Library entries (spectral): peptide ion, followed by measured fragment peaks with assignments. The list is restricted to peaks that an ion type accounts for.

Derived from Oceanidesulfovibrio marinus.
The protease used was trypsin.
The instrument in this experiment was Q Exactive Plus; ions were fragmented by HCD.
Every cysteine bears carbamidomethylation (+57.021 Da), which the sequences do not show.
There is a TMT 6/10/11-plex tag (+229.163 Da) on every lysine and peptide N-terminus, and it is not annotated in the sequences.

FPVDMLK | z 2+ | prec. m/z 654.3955
931.548:457 y6
735.426:91 y4
688.386:173 b4
620.400:206 y3
489.359:99 y2
377.238:687 b1
376.275:538 y1
359.212:165 y4-H2O 2+
349.243:273 a1
230.170:1000 intact tag
120.081:132 imm F
Chance of being right: 99%